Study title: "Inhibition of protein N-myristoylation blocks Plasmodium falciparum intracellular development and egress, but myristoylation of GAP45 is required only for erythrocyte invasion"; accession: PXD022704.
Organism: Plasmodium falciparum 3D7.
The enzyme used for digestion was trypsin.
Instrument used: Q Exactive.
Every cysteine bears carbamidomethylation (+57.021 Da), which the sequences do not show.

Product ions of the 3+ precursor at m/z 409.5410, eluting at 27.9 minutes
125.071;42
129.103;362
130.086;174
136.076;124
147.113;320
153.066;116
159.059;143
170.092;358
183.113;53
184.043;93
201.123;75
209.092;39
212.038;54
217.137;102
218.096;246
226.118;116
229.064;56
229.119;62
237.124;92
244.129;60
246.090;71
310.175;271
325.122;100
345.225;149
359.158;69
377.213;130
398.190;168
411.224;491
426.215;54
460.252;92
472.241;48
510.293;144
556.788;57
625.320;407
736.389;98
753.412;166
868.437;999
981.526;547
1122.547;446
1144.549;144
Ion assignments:
  129.103 y1-18
  130.086 y1-17
  136.076 imm Y
  147.113 y1
  183.113 internal-VT-18
  201.123 internal-VT
  218.096 a2
  229.064 b2-17
  229.119 internal-ID
  244.129 internal-DK
  246.090 b2
  310.175 y2
  359.158 internal-DKD
  377.213 y6(2+)
  411.224 y3
  426.215 y7-17(2+)
  472.241 internal-IDKD
  510.293 y4
  556.788 y9(2+)
  625.320 y5
  736.389 y6-17
  753.412 y6
  868.437 y7
  981.526 y8
Best match: NMIDKDVTYK [firm]
Modified residues: none
Molecular formula: C53H87N13O18S
Calculated mass: 1225.6013 Da
Share of listed intensity explained: 69%
Bond coverage: 9 of 9
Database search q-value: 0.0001
Protein's organism: Plasmodium falciparum
Residues whose order the peaks leave open: none